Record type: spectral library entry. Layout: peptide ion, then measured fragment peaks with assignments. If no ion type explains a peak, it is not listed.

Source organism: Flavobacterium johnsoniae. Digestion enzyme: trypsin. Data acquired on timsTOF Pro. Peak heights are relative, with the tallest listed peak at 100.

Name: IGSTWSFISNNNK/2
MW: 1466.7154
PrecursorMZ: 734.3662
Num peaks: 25
358.169 7 y3-NH3
375.164 3 int. STW
432.186 3 int. GSTW
472.214 8 y4-NH3
489.242 11 y4
517.279 23 a5
527.258 24 b5-H2O
545.272 9 b5
576.272 58 y5
605.801 4 y10++
614.294 10 b6-H2O
668.811 6 y12-H2O++
672.328 3 y6-NH3
689.358 28 y6
725.359 11 precursor-H2O++
779.376 13 b7
818.423 4 y7-H2O
819.397 4 y7-NH3
836.428 57 y7
892.454 13 b8
923.462 54 y8
1109.540 42 y9
1210.591 5 y10
1279.602 12 y11-H2O
1467.724 100 precursor
Confidence: 0.99

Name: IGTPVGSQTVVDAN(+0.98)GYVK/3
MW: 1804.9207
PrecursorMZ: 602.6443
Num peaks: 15
466.265 21 y4
468.272 14 b5
507.294 7 b6-H2O
581.292 45 y5
594.322 8 b7-H2O
652.329 15 y6
710.363 9 y14-H2O++
740.388 17 b8
767.359 87 y7
767.876 12 y15++
823.435 18 b9-H2O
841.441 17 b9
866.425 100 y8
1066.550 7 y10
1534.791 8 y15
Confidence: 0.99

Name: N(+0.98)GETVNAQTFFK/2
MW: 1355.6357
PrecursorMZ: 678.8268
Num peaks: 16
284.084 10 b3-H2O
302.093 16 b3
314.145 7 int. NAQ
385.136 7 b4-H2O
403.145 25 b4
542.292 15 y4
653.331 6 y5-NH3
669.830 7 precursor-H2O++
670.281 10 b7-NH3
670.361 10 y5
687.303 9 b7
741.387 28 y6
855.435 100 y7
936.495 7 y8-H2O
954.500 23 y8
1055.552 36 y9
Confidence: 0.95